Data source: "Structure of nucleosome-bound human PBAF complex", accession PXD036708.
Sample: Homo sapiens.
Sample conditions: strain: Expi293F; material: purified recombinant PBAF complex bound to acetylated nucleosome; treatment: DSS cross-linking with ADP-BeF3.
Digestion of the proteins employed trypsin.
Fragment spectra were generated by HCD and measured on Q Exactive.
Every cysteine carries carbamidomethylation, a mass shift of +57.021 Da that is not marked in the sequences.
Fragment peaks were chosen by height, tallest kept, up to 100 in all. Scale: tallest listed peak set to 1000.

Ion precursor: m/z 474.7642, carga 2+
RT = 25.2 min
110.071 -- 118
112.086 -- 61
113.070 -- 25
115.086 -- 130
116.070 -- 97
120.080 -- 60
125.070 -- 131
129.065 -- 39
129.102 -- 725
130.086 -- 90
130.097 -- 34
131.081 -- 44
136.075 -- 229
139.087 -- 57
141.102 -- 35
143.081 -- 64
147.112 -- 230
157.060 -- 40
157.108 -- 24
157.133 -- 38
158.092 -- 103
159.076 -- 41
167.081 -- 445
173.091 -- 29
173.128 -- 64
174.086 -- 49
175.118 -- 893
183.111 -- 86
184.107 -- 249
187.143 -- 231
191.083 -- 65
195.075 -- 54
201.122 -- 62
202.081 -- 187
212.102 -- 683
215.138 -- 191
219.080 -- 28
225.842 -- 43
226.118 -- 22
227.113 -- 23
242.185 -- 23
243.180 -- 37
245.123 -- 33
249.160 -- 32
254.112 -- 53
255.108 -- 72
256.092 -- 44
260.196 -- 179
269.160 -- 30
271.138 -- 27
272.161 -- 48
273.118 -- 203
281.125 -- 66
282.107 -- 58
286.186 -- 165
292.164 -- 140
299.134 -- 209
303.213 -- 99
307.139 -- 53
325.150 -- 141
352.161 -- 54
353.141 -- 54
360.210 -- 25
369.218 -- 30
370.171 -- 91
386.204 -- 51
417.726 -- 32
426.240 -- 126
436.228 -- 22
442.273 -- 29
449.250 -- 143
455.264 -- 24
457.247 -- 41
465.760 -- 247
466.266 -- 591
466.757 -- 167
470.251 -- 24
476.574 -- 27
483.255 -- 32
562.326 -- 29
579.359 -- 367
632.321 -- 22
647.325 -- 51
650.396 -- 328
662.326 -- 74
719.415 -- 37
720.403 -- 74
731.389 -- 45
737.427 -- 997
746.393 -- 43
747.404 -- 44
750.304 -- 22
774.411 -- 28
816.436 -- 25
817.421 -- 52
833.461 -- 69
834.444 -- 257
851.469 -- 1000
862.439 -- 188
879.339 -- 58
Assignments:
175.118  y(1)
303.213  y(2)
579.359  y(4)
650.396  y(5)
737.427  y(6)
369.218  y(6)^2
851.469  y(7)
426.240  y(7)^2
212.102  b(2)
299.134  b(3)
370.171  b(4)
483.255  b(5)
774.411  b(7)
157.108  y(1)-H2O
158.092  y(1)-NH3
286.186  y(2)-NH3
449.250  y(3)-NH3
719.415  y(6)-H2O
720.403  y(6)-NH3
360.210  y(6)-H2O^2
833.461  y(7)-H2O
834.444  y(7)-NH3
417.726  y(7)-NH3^2
195.075  b(2)-NH3
281.125  b(3)-H2O
282.107  b(3)-NH3
352.161  b(4)-H2O
353.141  b(4)-NH3
184.107  a(2)
271.138  a(3)
465.760  p-H2O^2
131.081  internal-SA-CO
159.076  internal-SA
174.086  internal-NS-CO
202.081  internal-NS
255.108  internal-NSA-H2O
272.161  internal-SAI
273.118  internal-NSA
292.164  internal-YK
386.204  internal-NSAI
112.086  immonium R-NH3
136.075  immonium Y
Candidates, best first:
- PNSAIYKR (confidence 0.99)
Mods: none
Molecular formula: C42H69N13O12
Monoisotopic mass: 947.5189 Da
Explained intensity: 59%
Cleavages seen: 7 of 7
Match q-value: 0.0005
Protein match: Protein polybromo-1 (PBRM1, Q86U86)
Peptide ends: one end was not made by the enzyme
Order not shown by the fragments: none